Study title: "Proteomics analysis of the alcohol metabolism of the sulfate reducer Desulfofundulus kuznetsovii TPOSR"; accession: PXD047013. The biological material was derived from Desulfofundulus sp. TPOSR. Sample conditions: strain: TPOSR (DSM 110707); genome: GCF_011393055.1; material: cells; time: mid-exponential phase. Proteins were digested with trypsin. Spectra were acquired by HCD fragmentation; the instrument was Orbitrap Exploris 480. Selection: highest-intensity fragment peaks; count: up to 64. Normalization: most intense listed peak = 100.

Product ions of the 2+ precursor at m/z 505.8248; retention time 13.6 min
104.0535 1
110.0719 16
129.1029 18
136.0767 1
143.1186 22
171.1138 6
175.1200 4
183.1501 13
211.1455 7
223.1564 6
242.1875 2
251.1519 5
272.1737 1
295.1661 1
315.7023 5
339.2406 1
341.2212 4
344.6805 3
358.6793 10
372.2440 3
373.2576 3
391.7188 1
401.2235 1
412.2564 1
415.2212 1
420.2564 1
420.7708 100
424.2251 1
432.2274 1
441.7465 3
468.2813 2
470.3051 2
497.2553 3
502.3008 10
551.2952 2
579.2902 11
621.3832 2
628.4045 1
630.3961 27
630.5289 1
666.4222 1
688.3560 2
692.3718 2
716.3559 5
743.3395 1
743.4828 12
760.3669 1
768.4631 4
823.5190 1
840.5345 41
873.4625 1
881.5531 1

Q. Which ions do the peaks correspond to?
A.
- 175.1200: y1 +R
- 373.2576: y3 +VV
- 502.3008: y4 +E
- 630.3961: y5 +K
- 315.7023: y5++
- 743.4828: y6 +L
- 372.2440: y6++
- 840.5345: y7 +P
- 420.7708: y7++
- 470.3051: y8++ +V
- 171.1138: b2 +AV
- 412.2564: y7-NH3++
- 143.1186: a2
- 183.1501: int(PL-CO)
- 211.1455: int(PL)
- 242.1875: int(LK)
- 339.2406: int(PLK)
- 468.2813: int(PLKE)
- 666.4222: int(PLKEVV)

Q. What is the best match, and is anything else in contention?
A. AVPLKEVVR
Certainty: 0.99